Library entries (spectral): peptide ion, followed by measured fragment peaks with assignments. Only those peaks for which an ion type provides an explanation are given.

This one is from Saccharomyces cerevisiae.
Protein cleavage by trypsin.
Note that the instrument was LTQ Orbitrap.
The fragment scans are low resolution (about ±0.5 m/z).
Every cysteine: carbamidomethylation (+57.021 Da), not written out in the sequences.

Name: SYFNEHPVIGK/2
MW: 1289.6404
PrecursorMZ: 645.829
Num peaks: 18
204.27 19 y2
223.13 23 a2
317.29 19 y3
512.15 14 b4 or y9-18^2
513.52 61 y5
520.78 100 y9^2
636.84 64 prec-18^2
750.35 10 a6
778.40 35 b6
779.40 15 b6 iso1
893.44 40 y8
894.60 15 y8 iso1
974.58 40 b8
975.61 16 b8 iso1
1040.64 22 y9
1041.58 11 y9 iso1
1087.56 84 b9
1088.58 38 b9 iso1
Confidence in the match: very strong, 99%

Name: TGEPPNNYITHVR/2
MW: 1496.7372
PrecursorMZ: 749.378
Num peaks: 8
411.41 1 y3
512.46 3 y4
606.07 100 y10^2
625.48 2 y5
661.49 4 y11-18^2
1113.66 3 y9
1210.74 2 y10
1323.69 1 b12
Confidence in the match: very strong, 99%

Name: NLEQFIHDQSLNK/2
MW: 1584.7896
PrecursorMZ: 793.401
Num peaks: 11
589.44 12 y5
704.43 19 y6
727.47 13 b6-18 or y12-18^2
745.52 11 b6
784.33 96 prec-18^2
785.20 100 prec-17^2
841.41 24 y7
842.47 16 y7 iso1
954.55 11 y8
997.64 11 b8
1101.73 18 y9
Confidence in the match: very strong, 99%

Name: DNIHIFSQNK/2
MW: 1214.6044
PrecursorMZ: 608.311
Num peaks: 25
212.08 3 b2-18
230.10 9 b2
315.24 4 a3
437.35 33 y7^2
452.36 6 a4
476.33 15 y4
480.46 25 b4
493.94 12 y8^2
550.82 36 y9^2
575.44 3 b5-18
593.35 42 b5
594.49 5 b5 iso1
599.06 100 prec-18^2
623.33 48 y5
736.44 45 y6
737.53 3 y6 iso1
740.48 9 b6
873.55 58 y7
874.57 10 y7 iso1
937.54 5 b8-18
955.54 10 b8
956.51 3 b8 iso1
986.62 4 y8
1069.58 8 b9
1070.75 5 b9 iso1
Confidence in the match: very strong, 99%